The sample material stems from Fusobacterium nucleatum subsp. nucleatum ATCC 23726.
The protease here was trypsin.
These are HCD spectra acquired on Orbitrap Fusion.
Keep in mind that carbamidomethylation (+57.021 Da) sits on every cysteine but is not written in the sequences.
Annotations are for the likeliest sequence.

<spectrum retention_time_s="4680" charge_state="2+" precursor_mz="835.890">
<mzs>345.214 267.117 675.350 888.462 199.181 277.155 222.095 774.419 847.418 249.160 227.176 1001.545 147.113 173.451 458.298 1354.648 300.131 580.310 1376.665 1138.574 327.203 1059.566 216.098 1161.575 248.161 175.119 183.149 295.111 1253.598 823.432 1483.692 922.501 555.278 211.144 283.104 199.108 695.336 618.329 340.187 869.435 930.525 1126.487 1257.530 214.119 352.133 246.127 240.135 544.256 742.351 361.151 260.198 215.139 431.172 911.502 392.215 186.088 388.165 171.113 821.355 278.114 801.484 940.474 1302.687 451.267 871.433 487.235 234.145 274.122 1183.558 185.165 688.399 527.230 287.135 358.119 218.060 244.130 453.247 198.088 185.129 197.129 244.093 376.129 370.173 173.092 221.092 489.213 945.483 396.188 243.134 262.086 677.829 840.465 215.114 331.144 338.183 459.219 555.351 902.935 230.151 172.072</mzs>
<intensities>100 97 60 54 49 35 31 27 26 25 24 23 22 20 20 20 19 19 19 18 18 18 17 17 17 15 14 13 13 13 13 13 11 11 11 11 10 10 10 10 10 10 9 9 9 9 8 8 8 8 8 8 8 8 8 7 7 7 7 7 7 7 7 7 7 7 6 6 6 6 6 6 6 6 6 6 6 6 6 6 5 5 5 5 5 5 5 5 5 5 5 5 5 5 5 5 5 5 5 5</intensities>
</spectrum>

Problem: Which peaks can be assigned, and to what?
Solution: [(147.11, "y(1)"), (248.16, "y(2)"), (345.21, "y(3)"), (458.30, "y(4)"), (618.33, "y(5)"), (675.35, "y(6)"), (774.42, "y(7)"), (888.46, "y(8)"), (1001.55, "y(9)"), (1161.58, "y(10)"), (1376.67, "y(13)"), (295.11, "b(2)"), (352.13, "b(3)"), (230.15, "y(2)-H2O"), (327.20, "y(3)-H2O"), (871.43, "y(8)-NH3"), (267.12, "a(2)"), (198.09, "internal GGT-H2O"), (216.10, "internal GGT"), (278.11, "internal YGG"), (331.14, "internal GCL"), (376.13, "internal GGTC"), (388.17, "internal CIN"), (431.17, "internal NVGC"), (487.24, "internal CINV"), (489.21, "internal TCIN")]

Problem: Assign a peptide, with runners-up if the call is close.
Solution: MYGGTCINVGCLPTK
Reliability: 99%
Further peaks fit a co-eluting peptide: IIANTTAEPLETDSEVKDEIYR (3+, m/z 836.42): y(1) 175.12, b(2) 227.18, y(2) 338.18, y(3) 451.27, y(4) 580.31, y(5) 695.34, y(6) 823.43, y(7) 922.50, y(9) 1138.57, y(10) 1253.60, y(11) 1354.65, y(12) 1483.69